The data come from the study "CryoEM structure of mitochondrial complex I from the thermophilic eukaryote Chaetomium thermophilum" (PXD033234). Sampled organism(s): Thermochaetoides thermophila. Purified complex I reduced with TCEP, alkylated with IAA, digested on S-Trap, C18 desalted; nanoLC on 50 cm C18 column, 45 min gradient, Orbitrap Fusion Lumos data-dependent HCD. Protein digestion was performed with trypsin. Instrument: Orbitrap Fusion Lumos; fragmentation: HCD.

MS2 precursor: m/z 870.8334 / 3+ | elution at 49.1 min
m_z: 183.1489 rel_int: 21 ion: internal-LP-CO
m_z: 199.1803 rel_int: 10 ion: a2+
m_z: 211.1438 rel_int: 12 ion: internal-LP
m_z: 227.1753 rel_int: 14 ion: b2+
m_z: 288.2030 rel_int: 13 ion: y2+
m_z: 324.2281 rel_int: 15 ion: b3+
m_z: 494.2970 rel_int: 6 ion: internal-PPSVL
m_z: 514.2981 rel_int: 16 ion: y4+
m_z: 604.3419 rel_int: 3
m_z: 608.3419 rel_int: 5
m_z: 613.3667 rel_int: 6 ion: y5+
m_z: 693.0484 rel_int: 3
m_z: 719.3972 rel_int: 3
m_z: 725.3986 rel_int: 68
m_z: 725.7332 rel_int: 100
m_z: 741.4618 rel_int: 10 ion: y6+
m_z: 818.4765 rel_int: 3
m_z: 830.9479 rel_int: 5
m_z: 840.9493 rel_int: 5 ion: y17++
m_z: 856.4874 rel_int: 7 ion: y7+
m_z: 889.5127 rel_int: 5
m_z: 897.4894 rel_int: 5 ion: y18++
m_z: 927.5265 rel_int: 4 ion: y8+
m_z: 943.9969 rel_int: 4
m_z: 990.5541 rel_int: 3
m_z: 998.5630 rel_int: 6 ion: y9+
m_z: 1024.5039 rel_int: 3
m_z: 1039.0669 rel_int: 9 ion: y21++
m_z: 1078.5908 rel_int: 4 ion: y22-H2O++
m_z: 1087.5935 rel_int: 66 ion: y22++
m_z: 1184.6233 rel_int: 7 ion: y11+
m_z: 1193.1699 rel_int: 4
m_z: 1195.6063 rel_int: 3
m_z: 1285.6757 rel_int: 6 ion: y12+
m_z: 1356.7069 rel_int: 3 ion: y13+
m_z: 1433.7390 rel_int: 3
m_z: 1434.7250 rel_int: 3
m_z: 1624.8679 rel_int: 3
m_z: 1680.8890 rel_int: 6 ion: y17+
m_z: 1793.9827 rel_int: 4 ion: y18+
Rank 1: LLPIPPSVLGGPLATGEAADKVPELR
Estimated confidence: high
Could also be: none
Modifications: none
Formula: C119H200N30O35
Explained intensity: 53%
Bonds covered: 16 of 25
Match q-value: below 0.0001
From protein: Putative rab guanyl-nucleotide exchange factor (CTHT_0000130, G0RXR6)
Residues whose order the peaks leave open: P6-V8, G10-L13, G16-E17, P23-E24, L25-R26